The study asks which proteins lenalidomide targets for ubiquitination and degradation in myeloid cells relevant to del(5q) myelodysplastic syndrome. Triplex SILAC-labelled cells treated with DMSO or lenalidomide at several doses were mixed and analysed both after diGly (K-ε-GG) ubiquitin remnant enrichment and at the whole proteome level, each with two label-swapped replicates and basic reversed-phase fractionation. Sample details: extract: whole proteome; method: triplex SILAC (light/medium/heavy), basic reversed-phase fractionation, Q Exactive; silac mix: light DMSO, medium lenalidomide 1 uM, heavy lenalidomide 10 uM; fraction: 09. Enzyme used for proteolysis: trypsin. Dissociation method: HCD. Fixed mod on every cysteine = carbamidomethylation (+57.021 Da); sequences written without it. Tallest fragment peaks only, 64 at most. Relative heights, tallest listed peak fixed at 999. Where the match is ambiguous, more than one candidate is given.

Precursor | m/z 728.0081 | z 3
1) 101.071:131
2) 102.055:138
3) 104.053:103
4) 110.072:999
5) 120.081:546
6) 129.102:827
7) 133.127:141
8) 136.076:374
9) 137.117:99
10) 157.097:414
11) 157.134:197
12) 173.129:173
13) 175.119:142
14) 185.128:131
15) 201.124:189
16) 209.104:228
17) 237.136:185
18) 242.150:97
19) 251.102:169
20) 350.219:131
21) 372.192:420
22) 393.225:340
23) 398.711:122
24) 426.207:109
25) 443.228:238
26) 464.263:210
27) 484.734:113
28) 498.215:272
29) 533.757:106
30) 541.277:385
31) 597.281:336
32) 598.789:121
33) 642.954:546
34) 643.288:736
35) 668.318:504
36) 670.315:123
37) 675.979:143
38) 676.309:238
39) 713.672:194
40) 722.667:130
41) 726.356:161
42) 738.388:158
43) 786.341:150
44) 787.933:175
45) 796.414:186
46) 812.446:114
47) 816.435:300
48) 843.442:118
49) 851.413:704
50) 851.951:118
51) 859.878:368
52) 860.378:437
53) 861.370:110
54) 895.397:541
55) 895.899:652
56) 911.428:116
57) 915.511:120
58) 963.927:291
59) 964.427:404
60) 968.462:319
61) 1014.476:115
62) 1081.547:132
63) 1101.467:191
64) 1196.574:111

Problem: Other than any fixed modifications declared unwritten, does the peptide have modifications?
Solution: Yes, report carbamylation on the N-terminus.

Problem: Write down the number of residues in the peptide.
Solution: Length: 18 residues.

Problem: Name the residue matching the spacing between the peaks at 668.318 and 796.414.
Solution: The spacing comes out at 128.096. That corresponds to lysine (K), residue mass 128.095.

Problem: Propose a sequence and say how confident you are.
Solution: (+43.01)-IVHAFDMEDLGDKAVYCR (0.99)

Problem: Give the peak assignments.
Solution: 102.055 imm. E | 104.053 imm. M | 110.072 imm. H | 120.081 imm. F | 129.102 a1+ | 136.076 imm. Y | 157.097 b1+ | 175.119 y1+ | 209.104 int HA | 237.136 int VH | 393.225 b3+ | 398.711 y6++ | 464.263 b4+ | 484.734 y8++ | 498.215 y3+ | 541.277 y9++ | 597.281 y4+ | 598.789 y10++ | 642.954 y16+++ | 643.288 y16+++ isotope | 668.318 y5+ | 675.979 y17+++ | 676.309 y17+++ isotope | 726.356 b6+ | 786.341 y13++ | 796.414 y6+ | 859.878 y14++ | 860.378 y14++ isotope | 895.397 y15++ | 895.899 y15++ isotope | 963.927 y16++ | 964.427 y16++ isotope | 968.462 y8+ | 1081.547 y9+ | 1101.467 b9+ | 1196.574 y10+